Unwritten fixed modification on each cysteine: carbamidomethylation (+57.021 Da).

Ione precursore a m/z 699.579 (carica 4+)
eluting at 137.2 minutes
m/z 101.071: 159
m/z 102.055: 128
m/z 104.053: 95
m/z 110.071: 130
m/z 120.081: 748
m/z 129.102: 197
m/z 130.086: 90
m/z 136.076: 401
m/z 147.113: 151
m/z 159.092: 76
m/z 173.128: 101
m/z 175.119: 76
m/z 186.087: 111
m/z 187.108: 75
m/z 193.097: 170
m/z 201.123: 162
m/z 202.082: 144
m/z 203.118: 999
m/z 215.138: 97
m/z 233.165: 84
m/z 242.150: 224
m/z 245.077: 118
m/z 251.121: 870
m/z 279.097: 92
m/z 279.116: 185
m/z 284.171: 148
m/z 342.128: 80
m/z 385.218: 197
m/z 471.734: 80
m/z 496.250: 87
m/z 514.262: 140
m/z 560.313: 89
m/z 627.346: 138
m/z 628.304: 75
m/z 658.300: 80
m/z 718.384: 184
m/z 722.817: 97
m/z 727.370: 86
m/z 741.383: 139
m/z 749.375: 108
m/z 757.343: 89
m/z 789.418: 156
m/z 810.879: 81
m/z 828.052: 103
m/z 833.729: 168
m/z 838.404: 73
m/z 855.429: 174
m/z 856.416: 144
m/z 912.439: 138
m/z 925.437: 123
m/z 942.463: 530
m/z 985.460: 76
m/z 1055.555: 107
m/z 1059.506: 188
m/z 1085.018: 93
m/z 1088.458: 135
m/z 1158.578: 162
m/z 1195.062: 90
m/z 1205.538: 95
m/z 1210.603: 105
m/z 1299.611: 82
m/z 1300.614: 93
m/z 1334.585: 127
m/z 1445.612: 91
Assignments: none made
Match: unknown
Measured neutral mass: 2794.287 Da

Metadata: Sample conditions: organism: microbial mat metagenome (Epsilon- and Gammaproteobacteria); material: filamentous microbial biofilm; setting: shallow-water marine gas vent, about 3 m depth; extract: total protein, Laemmli buffer and urea, in-gel trypsin digest; method: label-free nanoLC-MS/MS, C18, Q Exactive HF, data-dependent acquisition. Peptides were generated by digestion with trypsin.